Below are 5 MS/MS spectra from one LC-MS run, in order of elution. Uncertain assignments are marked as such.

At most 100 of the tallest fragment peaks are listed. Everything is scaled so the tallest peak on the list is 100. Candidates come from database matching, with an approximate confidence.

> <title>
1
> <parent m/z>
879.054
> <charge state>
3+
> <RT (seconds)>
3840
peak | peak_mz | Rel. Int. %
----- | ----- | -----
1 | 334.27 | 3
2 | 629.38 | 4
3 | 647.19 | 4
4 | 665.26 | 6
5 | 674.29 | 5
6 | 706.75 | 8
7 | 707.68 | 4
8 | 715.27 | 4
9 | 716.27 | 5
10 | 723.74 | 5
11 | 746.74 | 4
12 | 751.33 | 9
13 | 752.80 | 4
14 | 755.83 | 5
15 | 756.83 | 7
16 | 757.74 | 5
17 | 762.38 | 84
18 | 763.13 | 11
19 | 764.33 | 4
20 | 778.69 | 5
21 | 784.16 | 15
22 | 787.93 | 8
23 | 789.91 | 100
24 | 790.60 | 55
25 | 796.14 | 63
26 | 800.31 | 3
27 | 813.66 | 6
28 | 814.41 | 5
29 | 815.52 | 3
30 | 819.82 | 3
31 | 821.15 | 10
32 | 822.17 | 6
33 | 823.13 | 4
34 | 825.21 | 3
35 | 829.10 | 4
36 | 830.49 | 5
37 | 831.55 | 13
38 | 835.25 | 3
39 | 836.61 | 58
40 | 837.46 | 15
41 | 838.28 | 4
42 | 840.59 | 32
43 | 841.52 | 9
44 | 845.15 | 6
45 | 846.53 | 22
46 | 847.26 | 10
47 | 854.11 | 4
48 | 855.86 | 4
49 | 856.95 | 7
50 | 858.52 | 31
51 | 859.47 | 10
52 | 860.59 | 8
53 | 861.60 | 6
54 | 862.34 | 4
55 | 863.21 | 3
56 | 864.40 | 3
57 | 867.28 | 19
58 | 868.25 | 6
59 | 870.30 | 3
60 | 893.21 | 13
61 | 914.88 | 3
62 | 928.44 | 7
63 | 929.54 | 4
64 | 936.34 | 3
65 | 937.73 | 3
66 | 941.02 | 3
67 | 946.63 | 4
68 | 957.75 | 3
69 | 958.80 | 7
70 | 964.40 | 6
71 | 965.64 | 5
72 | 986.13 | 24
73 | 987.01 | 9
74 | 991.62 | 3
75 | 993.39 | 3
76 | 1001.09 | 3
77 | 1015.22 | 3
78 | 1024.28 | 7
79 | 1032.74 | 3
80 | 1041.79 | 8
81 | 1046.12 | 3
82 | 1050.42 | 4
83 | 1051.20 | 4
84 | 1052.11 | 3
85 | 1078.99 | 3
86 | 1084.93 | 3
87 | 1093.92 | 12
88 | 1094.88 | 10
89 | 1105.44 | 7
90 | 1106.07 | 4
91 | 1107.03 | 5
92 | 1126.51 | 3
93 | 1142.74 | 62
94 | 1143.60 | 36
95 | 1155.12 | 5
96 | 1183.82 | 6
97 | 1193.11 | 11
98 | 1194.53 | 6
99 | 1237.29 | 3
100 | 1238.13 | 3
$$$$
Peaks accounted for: 665.26 b6; 762.38 y20³⁺; 787.93 y13²⁺; 789.91 b14-H3PO4²⁺; 796.14 y21³⁺; 836.61 y14²⁺; 840.59 b15-H3PO4²⁺; 846.53 p-H3PO4³⁺; 858.52 y8; 859.47 y8 isotope; 893.21 y15²⁺; 964.40 b9; 986.13 y17²⁺; 1093.92 y19²⁺ or y20-H3PO4²⁺; 1126.51 y10; 1142.74 y20²⁺; 1193.11 y21²⁺
Possible identities:
  YSTPSEGEIPERYS[Phospho]TPSGEALER, 0.50
  YSTPSEGEIPERY[Phospho]STPSGEALER, 0.35
  YSTPSEGEIPERYST[Phospho]PSGEALER, 0.15
Same sequence; the site is what is uncertain.
Protein: Isoform 3 of Titin (Ttn, A2ASS6-3)

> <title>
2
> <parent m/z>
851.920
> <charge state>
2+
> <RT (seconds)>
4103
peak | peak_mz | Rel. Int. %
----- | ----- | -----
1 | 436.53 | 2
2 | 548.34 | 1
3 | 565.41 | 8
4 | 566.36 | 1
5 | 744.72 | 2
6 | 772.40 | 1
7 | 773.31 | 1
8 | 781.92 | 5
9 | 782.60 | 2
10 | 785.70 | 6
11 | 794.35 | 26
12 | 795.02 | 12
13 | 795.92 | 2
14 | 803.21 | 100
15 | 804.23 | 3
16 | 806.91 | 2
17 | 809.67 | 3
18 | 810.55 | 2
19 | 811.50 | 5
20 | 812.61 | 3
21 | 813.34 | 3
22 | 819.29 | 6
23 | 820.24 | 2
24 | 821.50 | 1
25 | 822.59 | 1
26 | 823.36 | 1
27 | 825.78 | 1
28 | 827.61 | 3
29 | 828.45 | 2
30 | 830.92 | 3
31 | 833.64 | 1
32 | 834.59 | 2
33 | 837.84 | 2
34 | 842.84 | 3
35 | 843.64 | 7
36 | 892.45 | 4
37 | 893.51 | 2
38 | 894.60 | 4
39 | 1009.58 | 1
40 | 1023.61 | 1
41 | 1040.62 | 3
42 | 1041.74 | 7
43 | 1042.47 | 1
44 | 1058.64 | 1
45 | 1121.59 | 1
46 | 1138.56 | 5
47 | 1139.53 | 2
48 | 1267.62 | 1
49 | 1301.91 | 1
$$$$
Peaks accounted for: 803.21 p-H3PO4²⁺; 809.67 b6; 1040.62 b9-H3PO4; 1138.56 b9; 1139.53 b9 isotope
Possible identities:
  RLS[Phospho]RTDLTDYLNR, 0.65
  RLSRT[Phospho]DLTDYLNR, 0.20
Same sequence; the site is what is uncertain.
Protein: Cytochrome b-c1 complex subunit 1, mitochondrial (Uqcrc1, Q9CZ13)

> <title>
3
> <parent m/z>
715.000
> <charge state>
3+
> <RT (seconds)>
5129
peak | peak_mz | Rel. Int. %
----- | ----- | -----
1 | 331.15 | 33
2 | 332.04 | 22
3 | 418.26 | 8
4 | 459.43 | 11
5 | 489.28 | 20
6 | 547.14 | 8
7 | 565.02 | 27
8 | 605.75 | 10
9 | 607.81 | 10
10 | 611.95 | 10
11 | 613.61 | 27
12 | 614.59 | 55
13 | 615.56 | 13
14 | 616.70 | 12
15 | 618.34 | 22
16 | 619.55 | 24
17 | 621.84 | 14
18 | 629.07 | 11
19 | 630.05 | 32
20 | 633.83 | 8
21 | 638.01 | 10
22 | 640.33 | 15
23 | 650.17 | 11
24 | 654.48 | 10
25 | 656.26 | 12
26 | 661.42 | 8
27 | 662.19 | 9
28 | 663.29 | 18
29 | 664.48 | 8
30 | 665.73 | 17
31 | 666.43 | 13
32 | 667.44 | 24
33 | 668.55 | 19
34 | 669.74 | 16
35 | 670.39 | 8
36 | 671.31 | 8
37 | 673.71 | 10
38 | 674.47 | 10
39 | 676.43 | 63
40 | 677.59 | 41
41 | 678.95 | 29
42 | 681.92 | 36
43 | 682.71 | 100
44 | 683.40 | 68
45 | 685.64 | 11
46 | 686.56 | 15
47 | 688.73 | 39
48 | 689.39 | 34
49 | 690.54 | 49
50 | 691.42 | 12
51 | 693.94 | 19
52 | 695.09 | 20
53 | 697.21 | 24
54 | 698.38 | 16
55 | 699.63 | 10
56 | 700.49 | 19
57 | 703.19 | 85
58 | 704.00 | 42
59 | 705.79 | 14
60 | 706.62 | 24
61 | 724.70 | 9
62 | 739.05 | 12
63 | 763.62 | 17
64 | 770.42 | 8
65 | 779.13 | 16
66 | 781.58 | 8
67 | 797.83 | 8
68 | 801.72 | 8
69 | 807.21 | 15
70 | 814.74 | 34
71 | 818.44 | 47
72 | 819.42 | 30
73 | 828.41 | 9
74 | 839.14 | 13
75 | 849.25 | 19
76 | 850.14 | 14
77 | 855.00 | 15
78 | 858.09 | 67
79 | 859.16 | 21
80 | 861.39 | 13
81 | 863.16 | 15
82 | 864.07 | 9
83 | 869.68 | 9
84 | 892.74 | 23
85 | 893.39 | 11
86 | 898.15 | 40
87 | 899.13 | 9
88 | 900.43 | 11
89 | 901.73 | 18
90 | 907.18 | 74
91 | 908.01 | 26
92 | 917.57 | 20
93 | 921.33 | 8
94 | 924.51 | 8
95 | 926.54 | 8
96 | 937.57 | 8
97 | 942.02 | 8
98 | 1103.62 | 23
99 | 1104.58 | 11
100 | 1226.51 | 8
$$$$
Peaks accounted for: 331.15 y3; 418.26 y4; 489.28 y5; 565.02 b12-H3PO4²⁺; 614.59 b13-H3PO4²⁺; 618.34 y6; 654.48 b6 or b13-H2O²⁺; 663.29 b13²⁺; 673.71 y13²⁺; 678.95 b14-H3PO4²⁺; 682.71 p-H3PO4³⁺; 689.39 y7; 700.49 b8-H3PO4; 763.62 b15²⁺; 779.13 b16-H3PO4²⁺; 801.72 y16²⁺; 814.74 b17-H3PO4²⁺; 818.44 y8; 819.42 y8 isotope; 858.09 b18-H3PO4²⁺; 898.15 b18-H2O²⁺; 901.73 b19-H3PO4²⁺; 907.18 b18²⁺; 917.57 y9; 1103.62 y11; 1104.58 y11 isotope; 1226.51 b12
Possible identities:
  S[Phospho]SKASLGSLEGEVEAEASSPK, 0.45
  SS[Phospho]KASLGSLEGEVEAEASSPK, 0.30
  SSKAS[Phospho]LGSLEGEVEAEASSPK, 0.20
Same sequence; the site is what is uncertain.
Protein: AHNAK nucleoprotein (Ahnak, E9Q616)

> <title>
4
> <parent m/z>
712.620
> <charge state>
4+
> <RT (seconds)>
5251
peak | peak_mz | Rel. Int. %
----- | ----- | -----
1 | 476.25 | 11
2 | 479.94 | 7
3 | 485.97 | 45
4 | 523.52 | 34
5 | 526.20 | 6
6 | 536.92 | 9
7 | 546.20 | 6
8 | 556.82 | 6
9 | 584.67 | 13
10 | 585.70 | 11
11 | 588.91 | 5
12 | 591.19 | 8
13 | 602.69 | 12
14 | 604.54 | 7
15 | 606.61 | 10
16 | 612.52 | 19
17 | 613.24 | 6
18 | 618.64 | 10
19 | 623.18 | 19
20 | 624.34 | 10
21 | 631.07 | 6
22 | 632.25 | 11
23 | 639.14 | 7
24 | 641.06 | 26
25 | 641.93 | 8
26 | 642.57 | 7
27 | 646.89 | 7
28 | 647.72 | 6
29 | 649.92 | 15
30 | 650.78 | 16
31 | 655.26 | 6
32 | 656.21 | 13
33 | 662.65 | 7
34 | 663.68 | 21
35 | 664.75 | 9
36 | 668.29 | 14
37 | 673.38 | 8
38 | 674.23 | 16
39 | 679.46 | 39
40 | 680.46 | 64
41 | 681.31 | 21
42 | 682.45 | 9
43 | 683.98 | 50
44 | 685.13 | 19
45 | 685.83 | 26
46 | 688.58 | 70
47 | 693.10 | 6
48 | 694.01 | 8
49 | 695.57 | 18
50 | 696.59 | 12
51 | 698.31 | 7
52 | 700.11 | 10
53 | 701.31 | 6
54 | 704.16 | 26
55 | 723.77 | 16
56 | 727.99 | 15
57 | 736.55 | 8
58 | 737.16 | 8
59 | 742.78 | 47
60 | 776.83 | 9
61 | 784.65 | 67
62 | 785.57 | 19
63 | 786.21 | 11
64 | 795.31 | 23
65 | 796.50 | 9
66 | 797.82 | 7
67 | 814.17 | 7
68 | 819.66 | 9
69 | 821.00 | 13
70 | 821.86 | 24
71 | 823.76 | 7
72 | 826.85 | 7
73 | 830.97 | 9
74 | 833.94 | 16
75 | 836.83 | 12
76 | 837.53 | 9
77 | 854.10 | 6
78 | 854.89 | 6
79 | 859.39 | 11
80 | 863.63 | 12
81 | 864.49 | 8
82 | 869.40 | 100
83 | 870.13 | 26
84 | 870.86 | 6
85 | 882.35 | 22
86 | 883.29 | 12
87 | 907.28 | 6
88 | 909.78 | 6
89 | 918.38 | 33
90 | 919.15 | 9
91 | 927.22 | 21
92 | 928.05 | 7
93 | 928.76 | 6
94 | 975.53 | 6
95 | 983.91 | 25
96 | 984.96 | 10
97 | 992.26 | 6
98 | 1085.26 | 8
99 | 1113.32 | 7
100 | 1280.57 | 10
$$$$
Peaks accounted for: 485.97 b14³⁺; 523.52 b15³⁺; 526.20 y4; 623.18 y5; 624.34 y5 isotope; 631.07 b12²⁺; 673.38 b6-NH3; 680.46 y6; 681.31 y6 isotope; 688.58 p-H3PO4⁴⁺; 727.99 b14²⁺; 742.78 b22³⁺; 784.65 b15²⁺; 795.31 y7; 796.50 y7 isotope; 869.40 y25³⁺; 882.35 y8; 883.29 y8 isotope; 927.22 b18²⁺ or y18-H2O²⁺; 983.91 b19²⁺; 1113.32 b22²⁺; 1280.57 y12
Possible identities:
  NKPRPPSLSLLGGHLPSTLSDGPSS[Phospho]PR, 0.75
  NKPRPPSLSLLGGHLPSTLSDGPS[Phospho]SPR, 0.25
Same sequence; the site is what is uncertain.
Protein: Cdc42-interacting protein 4 (Trip10, Q8CJ53)

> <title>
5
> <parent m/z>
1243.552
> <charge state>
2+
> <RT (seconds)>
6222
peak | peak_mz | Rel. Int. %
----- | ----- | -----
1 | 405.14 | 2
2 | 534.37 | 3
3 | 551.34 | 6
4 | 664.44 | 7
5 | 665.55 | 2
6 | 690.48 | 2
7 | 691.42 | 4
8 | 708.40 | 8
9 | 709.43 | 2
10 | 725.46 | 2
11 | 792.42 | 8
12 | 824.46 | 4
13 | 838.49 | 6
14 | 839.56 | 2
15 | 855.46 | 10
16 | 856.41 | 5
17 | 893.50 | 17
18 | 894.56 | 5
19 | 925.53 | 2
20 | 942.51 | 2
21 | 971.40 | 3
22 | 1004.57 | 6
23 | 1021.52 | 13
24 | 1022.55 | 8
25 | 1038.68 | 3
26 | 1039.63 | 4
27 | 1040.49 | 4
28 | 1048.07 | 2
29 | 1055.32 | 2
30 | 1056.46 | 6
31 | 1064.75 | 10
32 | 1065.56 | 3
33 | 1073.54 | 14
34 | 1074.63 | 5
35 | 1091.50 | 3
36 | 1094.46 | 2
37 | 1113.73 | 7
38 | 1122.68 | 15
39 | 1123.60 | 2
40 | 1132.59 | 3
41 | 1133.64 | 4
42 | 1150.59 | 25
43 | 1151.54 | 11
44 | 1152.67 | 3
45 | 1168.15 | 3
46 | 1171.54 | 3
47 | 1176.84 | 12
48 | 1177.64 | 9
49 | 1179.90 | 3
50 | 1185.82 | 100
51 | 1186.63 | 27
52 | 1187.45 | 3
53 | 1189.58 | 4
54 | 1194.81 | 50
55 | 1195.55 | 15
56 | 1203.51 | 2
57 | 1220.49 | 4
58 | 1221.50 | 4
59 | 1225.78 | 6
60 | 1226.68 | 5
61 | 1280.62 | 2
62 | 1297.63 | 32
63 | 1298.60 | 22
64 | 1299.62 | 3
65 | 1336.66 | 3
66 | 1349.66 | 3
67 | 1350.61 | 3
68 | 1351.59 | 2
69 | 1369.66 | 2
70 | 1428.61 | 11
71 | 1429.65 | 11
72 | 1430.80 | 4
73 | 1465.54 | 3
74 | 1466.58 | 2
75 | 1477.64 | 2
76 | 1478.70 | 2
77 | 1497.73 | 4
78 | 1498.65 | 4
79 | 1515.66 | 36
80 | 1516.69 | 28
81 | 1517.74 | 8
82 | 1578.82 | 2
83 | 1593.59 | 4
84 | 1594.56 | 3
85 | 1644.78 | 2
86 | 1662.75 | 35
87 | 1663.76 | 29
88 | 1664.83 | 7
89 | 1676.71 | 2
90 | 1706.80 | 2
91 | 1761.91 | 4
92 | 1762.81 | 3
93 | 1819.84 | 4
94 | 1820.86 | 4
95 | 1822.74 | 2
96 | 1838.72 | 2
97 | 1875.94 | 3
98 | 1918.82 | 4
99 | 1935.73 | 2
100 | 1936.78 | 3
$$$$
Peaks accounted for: 405.14 y3-H2O; 551.34 y4; 664.44 y5; 665.55 y5 isotope; 792.42 y6; 824.46 b8; 893.50 y7; 894.56 y7 isotope; 971.40 b9; 1004.57 y8-NH3; 1021.52 y8; 1022.55 y8 isotope; 1073.54 y19-H3PO4²⁺; 1091.50 b11-H3PO4; 1122.68 y19²⁺; 1132.59 y9-H2O; 1150.59 y9; 1151.54 y9 isotope; 1171.54 b11-H2O; 1189.58 b11; 1194.81 p-H3PO4²⁺; 1280.62 y10-NH3; 1297.63 y10; 1298.60 y10 isotope; 1336.66 b12; 1428.61 y11; 1429.65 y11 isotope; 1465.54 b13; 1466.58 b13 isotope; 1497.73 y12-H2O; 1515.66 y12; 1516.69 y12 isotope; 1593.59 b14; 1594.56 b14 isotope; 1644.78 y13-H2O; 1662.75 y13; 1663.76 y13 isotope; 1676.71 b15-H2O; 1761.91 y14; 1762.81 y14 isotope; 1822.74 b16; 1875.94 y15; 1918.82 b17-NH3; 1935.73 b17
Possible identities:
  IEGGS[Phospho]SNVFSMFEQTQIQEFK, 0.65
  IEGGSS[Phospho]NVFSMFEQTQIQEFK, 0.30
Same sequence; the site is what is uncertain.

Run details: Source species: Mus musculus. Sample conditions: material: heart; extract: phosphopeptide enrichment (Fe-IMAC); method: LTQ Orbitrap Velos, CID ion trap MS/MS. The digesting enzyme was trypsin. Fragmented by CID. Expect fragment mass errors of up to 0.5 m/z.